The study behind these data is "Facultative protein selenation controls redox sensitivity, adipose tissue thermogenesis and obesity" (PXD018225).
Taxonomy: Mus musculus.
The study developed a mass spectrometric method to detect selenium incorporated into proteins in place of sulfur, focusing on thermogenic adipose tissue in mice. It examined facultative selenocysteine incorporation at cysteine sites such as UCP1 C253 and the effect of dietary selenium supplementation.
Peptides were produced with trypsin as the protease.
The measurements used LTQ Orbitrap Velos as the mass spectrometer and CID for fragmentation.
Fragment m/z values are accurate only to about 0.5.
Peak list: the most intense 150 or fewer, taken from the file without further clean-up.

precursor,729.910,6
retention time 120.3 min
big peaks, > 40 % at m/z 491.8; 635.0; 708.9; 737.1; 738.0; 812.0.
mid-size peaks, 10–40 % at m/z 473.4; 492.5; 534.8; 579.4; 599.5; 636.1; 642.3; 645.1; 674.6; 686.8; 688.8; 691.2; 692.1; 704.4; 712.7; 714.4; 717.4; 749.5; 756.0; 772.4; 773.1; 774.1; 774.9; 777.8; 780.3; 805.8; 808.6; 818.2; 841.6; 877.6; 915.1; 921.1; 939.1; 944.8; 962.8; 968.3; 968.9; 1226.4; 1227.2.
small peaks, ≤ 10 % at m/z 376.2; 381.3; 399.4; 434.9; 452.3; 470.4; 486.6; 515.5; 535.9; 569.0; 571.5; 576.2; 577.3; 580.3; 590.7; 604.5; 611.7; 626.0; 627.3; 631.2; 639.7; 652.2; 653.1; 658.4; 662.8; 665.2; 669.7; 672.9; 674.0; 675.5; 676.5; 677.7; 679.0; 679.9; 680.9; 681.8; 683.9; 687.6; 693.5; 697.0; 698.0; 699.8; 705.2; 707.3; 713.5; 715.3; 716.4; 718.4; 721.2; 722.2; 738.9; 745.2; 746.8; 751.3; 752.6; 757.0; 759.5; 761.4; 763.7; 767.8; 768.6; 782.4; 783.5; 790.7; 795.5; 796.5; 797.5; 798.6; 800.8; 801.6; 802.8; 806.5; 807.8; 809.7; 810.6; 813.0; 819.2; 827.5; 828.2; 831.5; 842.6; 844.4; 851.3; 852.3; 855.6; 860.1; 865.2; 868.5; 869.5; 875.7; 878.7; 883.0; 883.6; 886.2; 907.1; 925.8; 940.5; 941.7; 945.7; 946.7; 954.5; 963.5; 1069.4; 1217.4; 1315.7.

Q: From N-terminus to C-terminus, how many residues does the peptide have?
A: Number of residues: 34.

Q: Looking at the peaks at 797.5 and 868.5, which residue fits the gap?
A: The gap comes to 71.0. The residue that fits is alanine (A), residue mass 71.0.

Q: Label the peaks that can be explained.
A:
m/z 376.2: y1
m/z 714.4: y4
m/z 486.6: y6^2
m/z 579.4: y7^2
m/z 645.1: y8^2
m/z 688.8: y9^2
m/z 737.1: y10^2
m/z 772.4: y11^2
m/z 962.8: y15^2
m/z 708.9: y17^3
m/z 571.5: b3
m/z 797.5: b5
m/z 868.5: b6
m/z 635.0: b10^2
m/z 841.6: b14^2
m/z 1226.4: b19^2
m/z 869.5: b6 iso1

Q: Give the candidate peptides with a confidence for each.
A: [TMT6plex]-VLEPEAAEEALENGPK[TMT6plex]DSLPVIAAPSMWTRPQIK[TMT6plex]
ID confidence: 99%

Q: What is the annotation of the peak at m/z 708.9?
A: m/z 708.9 is labelled y17^3, which refers to the last 17 residues (SLPVIAAPSMWTRPQIK), charge 3+.

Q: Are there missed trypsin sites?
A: 1 skipped, after K16.

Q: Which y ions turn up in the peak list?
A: y1, y4, y6, y7, y8, y9, y10, y11, y15 and y17.

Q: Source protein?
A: Golgi resident protein GCP60 (Acbd3, Q8BMP6), residues 345 to 378.